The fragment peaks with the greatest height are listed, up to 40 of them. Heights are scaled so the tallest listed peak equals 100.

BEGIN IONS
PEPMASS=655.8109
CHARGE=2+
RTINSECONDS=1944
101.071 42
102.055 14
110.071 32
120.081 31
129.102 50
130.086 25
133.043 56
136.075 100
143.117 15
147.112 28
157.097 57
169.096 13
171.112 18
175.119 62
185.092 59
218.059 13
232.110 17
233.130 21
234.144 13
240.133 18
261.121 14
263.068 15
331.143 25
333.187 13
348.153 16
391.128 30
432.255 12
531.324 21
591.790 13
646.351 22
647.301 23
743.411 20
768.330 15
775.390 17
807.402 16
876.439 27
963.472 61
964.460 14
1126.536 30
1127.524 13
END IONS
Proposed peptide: SPYSTEDVVSAR - 99%
Chemical formula: C55H87N15O22 | Matched intensity: 52% | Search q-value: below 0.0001 | From protein: Ankyrin repeat domain-containing protein (PANT1444_LOCUS15261, A0A7S0F0X8) | Position in protein: 38-49 | Species: Phaeocystis antarctica | Neutral mass: 1309.607 Da | Order not fixed by the main ion series: S1-P2, S10-A11
Marked peaks: 102.055 immonium E, 136.075 immonium Y, 157.097 a2, 175.119 y1, 185.092 b2, 233.130 PY-CO internal, 261.121 PY internal, 333.187 y3, 348.153 b3, 432.255 y4, 531.324 y5, 646.351 y6, 647.301 prec-NH3^2, 775.390 y7, 876.439 y8, 963.472 y9, 1126.536 y10

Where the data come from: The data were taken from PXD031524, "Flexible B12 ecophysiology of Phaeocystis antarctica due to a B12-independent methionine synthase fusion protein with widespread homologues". The analysed material came from Phaeocystis antarctica. Digested with trypsin. For these measurements the instrument was Q Exactive.